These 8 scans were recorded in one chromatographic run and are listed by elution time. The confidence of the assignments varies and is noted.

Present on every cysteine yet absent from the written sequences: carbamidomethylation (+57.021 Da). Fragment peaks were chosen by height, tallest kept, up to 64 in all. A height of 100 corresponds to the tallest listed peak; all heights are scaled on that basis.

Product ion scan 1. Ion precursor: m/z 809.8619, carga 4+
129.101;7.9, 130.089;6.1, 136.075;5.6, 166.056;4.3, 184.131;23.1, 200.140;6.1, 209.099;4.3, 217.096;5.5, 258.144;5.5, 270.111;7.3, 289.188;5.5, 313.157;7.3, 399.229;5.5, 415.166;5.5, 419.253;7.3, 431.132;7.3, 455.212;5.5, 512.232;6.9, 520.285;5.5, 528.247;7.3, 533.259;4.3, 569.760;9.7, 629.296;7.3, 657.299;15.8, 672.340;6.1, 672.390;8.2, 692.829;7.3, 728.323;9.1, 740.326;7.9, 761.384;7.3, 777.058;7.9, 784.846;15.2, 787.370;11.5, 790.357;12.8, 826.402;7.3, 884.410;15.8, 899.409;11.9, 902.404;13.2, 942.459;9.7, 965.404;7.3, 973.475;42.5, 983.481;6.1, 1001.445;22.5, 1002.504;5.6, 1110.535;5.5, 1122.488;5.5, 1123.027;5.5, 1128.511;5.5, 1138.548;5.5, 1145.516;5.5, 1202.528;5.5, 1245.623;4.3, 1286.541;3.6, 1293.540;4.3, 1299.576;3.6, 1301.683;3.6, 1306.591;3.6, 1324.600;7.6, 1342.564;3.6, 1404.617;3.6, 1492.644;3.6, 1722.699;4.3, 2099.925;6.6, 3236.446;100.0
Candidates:
- RGANEEASSVHADEDLNGPYERS[Phospho]PNATAAK, 75%
- RGANEEASSVHADEDLNGPYERSPNAT[Phospho]AAK, 15%
The site of the modification is ambiguous.
Fragment matches for the first candidate: immonium Y = 136.075 | y2-H2O = 200.140 | y3 = 289.188 | b5 = 528.247 | b11 2+ = 569.760 | b6 = 657.299 | y13-H3PO4 2+ = 672.340 | y12 2+ = 692.829 | b7 = 728.323 | b15 2+ = 784.846 | b9 = 902.404 | a10 = 973.475 | b10 = 1001.445 | y22-H2O 2+ = 1202.528 | b13-H2O = 1306.591 | b13 = 1324.600 | precursor = 3236.446

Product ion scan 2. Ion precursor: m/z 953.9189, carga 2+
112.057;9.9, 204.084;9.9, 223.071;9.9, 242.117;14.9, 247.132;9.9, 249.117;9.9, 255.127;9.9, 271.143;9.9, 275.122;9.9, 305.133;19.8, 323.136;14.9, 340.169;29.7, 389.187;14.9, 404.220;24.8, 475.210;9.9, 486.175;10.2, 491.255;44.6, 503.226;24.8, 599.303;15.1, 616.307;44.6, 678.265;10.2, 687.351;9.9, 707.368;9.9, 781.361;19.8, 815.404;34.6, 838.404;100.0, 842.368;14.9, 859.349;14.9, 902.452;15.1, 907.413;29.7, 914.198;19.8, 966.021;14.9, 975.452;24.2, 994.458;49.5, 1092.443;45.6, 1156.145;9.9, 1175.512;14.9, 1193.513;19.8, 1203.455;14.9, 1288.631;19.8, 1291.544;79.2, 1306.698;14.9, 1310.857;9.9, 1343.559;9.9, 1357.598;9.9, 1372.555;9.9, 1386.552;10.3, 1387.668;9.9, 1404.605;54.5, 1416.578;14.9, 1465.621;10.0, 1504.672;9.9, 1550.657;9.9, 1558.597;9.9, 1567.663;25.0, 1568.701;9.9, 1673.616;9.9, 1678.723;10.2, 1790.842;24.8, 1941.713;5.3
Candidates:
- NPQYIAQSS[Phospho]PSYSQTR, 98%
Mods: phosphorylation on S9
Calculated mass: 1905.8258 Da
Order not fixed by the main ion series: N1-Q3, P10-Y12, Q14-R16
Fragment matches: b3-NH3 = 323.136 | y3 = 404.220 | y4 = 491.255 | b4 = 503.226 | b5 = 616.307 | b6 = 687.351 | b7 = 815.404 | y7 = 838.404 | b8 = 902.452 | y8-H3PO4 = 907.413 | y9-H3PO4 = 994.458 | y9 = 1092.443 | y10-NH3 = 1203.455 | y11 = 1291.544 | y12 = 1404.605 | b12 = 1416.578 | y13-NH3 = 1550.657 | y13 = 1567.663 | y14-NH3 = 1678.723

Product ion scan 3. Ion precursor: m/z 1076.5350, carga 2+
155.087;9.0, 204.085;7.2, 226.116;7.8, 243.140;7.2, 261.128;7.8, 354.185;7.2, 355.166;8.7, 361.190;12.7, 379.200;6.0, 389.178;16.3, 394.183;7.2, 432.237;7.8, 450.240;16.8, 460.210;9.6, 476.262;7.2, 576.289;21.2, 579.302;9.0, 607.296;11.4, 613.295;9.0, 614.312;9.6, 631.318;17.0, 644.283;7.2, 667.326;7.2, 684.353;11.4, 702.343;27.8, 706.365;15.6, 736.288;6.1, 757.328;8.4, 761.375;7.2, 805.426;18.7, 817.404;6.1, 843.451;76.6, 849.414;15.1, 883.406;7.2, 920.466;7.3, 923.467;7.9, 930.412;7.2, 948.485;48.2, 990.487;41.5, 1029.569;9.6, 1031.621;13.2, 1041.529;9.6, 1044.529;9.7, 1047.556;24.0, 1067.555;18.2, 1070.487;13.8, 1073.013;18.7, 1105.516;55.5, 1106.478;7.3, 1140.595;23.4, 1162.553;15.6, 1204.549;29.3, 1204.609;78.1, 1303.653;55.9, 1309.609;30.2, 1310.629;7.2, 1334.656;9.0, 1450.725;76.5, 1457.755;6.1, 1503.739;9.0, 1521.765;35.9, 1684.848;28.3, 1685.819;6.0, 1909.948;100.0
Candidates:
- ELPGAYAFVVDM[Oxidation]PGLGSGDIK, 99%
Mods: oxidation on M12
Calculated mass: 2151.0558 Da
Order not fixed by the main ion series: E1-L2, P3-A5, P13-L15, G16-S17, G18-K21
Fragment matches: b4-H2O = 379.200 | y4 = 432.237 | b5-H2O = 450.240 | y6 = 576.289 | b6-H2O = 613.295 | b6 = 631.318 | b7 = 702.343 | y15 2+ = 761.375 | y9 = 843.451 | b8 = 849.414 | b9 = 948.485 | y10 = 990.487 | precursor-CH4SO 2+ = 1044.529 | b10 = 1047.556 | y11 = 1105.516 | y12-CH4SO = 1140.595 | y12 = 1204.609 | y13 = 1303.653 | b12 = 1309.609 | y14 = 1450.725 | y15-CH4SO = 1457.755 | y15-H2O = 1503.739 | y15 = 1521.765 | y16 = 1684.848 | y19 = 1909.948

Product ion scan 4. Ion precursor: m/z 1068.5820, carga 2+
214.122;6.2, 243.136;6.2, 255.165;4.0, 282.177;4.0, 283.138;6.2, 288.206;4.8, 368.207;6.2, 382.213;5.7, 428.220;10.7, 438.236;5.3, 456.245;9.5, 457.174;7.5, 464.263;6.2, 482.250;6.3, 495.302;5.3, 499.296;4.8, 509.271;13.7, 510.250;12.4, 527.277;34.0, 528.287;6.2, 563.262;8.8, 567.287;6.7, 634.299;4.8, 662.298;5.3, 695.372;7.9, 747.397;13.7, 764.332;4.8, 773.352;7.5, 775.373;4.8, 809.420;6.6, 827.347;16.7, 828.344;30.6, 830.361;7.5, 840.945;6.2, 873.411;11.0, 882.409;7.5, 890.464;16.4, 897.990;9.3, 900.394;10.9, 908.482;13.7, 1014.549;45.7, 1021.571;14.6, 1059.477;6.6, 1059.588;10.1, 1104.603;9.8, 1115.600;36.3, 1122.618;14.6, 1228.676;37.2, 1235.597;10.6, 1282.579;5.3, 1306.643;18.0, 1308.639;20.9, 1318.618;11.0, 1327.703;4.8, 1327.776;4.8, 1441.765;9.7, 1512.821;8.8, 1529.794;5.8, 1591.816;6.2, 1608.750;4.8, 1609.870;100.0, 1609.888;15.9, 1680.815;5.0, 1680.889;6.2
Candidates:
- ELVNAPANVLTPAVLAEEASK, 99%
Mods: none
Calculated mass: 2135.1474 Da
Order not fixed by the main ion series: E1-L2, P12-V14, E17-K21
Fragment matches: b2 = 243.136 | int(NAP) = 283.138 | b4-H2O = 438.236 | b4 = 456.245 | b5-H2O = 509.271 | b5-NH3 = 510.250 | b5 = 527.277 | y5 = 563.262 | y6 = 634.299 | b7 = 695.372 | y7 = 747.397 | b8 = 809.420 | b9-H2O = 890.464 | y18 2+ = 897.990 | b9 = 908.482 | y10 = 1014.549 | b10 = 1021.571 | precursor-H2O 2+ = 1059.588 | b11-H2O = 1104.603 | y11 = 1115.600 | b11 = 1122.618 | y12 = 1228.676 | y14 = 1441.765 | y15 = 1512.821 | y16 = 1609.888 | y17 = 1680.889

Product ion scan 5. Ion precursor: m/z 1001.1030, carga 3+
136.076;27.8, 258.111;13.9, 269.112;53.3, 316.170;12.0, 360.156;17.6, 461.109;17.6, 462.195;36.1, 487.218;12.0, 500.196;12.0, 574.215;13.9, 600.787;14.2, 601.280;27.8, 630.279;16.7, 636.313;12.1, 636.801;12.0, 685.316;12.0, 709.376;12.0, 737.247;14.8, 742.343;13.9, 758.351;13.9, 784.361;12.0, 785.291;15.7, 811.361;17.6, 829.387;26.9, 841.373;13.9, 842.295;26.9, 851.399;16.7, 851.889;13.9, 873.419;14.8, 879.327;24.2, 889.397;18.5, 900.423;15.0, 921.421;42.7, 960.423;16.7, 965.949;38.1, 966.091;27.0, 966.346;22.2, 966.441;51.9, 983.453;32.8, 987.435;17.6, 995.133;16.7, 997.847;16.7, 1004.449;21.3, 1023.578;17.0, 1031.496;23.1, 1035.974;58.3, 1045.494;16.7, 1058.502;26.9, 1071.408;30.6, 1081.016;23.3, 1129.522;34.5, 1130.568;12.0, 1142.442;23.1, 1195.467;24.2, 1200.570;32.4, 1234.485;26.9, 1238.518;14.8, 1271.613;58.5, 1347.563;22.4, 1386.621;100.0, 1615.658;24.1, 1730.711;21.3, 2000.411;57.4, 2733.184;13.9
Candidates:
- FADQPAAGAASAAAADPFASAASAADDDDLYS, 90%
Mods: none
Calculated mass: 3000.2897 Da
Order not fixed by the main ion series: F1-Q4, P5-A6, A7-G8, P17-A21, S23-A25, D26-L30, Y31-S32
Fragment matches: immonium Y = 136.076 | y2 = 269.112 | int(DPF) = 360.156 | b4 = 462.195 | b6 = 630.279 | b8 = 758.351 | b9-H2O = 811.361 | b9 = 829.387 | y7 = 842.295 | b10 = 900.423 | b11 = 987.435 | b12 = 1058.502 | y10 = 1071.408 | b13 = 1129.522 | y11 = 1142.442 | y12-H2O = 1195.467 | b14 = 1200.570 | b15 = 1271.613 | b16 = 1386.621 | y16 = 1615.658 | y17 = 1730.711 | b30 = 2733.184

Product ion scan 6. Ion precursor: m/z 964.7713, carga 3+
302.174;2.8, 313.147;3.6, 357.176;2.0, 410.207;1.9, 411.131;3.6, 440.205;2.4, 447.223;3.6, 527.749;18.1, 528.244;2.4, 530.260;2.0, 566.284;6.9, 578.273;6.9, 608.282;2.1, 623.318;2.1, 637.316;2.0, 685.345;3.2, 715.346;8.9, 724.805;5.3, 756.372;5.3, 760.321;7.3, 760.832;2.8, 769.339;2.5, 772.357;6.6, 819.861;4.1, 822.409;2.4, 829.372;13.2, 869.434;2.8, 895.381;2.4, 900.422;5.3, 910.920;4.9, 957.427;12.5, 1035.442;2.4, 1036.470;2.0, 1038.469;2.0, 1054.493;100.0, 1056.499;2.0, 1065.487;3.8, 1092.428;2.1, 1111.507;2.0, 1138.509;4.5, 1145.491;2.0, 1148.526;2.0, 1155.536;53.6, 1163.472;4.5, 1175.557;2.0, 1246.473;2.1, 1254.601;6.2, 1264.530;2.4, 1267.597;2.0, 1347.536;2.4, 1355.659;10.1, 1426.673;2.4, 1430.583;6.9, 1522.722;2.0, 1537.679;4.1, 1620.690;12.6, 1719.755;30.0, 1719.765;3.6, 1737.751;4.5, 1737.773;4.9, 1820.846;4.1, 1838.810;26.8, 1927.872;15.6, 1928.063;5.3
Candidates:
- ATGT[Phospho]PGVGAQDGATTTATVTPGAGGPGNGQDK, 80%
- AT[Phospho]GTPGVGAQDGATTTATVTPGAGGPGNGQDK, 20%
The site of the modification is ambiguous.
Fragment matches for the first candidate: b4-H3PO4 = 313.147 | b5-H3PO4 = 410.207 | b4 = 411.131 | y4 = 447.223 | y12 2+ = 527.749 | b7-H3PO4 = 566.284 | y13 2+ = 578.273 | b8-H3PO4 = 623.318 | y7 = 715.346 | y8 = 772.357 | b10-H3PO4 = 822.409 | y9 = 829.372 | y10 = 900.422 | y11 = 957.427 | y12-H2O = 1036.470 | y12 = 1054.493 | b13-H3PO4 = 1065.487 | b12 = 1092.428 | y13-NH3 = 1138.509 | y13 = 1155.536 | b13 = 1163.472 | y14 = 1254.601 | b14 = 1264.530 | b15-H3PO4 = 1267.597 | b15-H2O = 1347.536 | y15 = 1355.659 | y16 = 1426.673 | b17 = 1537.679 | b18-H2O = 1620.690 | b19-H2O = 1719.755 | b19 = 1737.773 | b20 = 1838.810

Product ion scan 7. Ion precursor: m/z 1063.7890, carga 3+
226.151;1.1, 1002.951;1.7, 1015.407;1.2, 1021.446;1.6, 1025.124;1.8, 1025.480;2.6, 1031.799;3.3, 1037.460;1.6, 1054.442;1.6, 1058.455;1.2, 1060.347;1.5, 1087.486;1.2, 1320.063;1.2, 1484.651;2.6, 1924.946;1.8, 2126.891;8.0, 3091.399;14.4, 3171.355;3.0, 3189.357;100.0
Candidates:
- KPQVEESYGS[Phospho]GYGSRPQGGEEYGSAGYGGR, 45%
- KPQVEES[Phospho]YGSGYGSRPQGGEEYGSAGYGGR, 5%
- none of these, 50%
The site of the modification is ambiguous.
Fragment matches for the first candidate: b2 = 226.151 | y20 2+ = 1002.951 | y21-H3PO4 2+ = 1037.460 | b10-H3PO4 = 1087.486 | y26-H3PO4 2+ = 1320.063 | y15 = 1484.651 | precursor = 3189.357

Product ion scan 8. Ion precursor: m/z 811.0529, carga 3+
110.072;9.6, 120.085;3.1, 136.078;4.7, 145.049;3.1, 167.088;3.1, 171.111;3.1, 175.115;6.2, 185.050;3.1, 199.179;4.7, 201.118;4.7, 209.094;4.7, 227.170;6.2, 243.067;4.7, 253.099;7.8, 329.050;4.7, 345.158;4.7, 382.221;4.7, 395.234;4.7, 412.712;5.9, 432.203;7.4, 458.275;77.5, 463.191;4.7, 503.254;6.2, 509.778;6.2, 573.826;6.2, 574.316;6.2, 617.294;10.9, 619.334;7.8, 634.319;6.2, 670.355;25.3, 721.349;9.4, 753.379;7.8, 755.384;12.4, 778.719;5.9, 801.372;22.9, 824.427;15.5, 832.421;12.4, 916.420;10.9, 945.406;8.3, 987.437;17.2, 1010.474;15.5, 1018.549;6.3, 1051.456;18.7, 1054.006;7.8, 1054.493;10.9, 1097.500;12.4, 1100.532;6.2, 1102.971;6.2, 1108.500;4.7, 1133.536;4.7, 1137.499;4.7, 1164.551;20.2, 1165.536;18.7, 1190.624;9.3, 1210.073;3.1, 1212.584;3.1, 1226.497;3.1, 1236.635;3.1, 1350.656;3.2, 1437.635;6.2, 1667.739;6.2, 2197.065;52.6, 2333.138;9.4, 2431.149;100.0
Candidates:
- IISPQRHDAFASGEAT[Phospho]PDPSVR, 90%
Mods: phosphorylation on T16
Calculated mass: 2430.1329 Da
Order not fixed by the main ion series: S3-A9, F10-A11, S12-G13, A15-T16, P17-D18, P19-R22
Fragment matches: immonium H = 110.072 | a2 = 199.179 | int(PQR) = 382.221 | y8-H3PO4 2+ = 412.712 | y4 = 458.275 | b9 2+ = 509.778 | y6 = 670.355 | y7-H3PO4 = 753.379 | b14 2+ = 755.384 | y8-H3PO4 = 824.427 | b16-H3PO4 2+ = 832.421 | b18 2+ = 987.437 | y10-H3PO4 = 1010.474 | b9 = 1018.549 | y9 = 1051.456 | y20-H3PO4 2+ = 1054.006 | y20 2+ = 1102.971 | b11 = 1236.635 | precursor = 2431.149

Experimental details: The sample: organism: Hordeum vulgare; strain: Golden Promise; material: embryo; extract: phosphopeptide enrichment (HAMMOC, titania). Proteolysis: trypsin. Which instrument? TripleTOF 5600.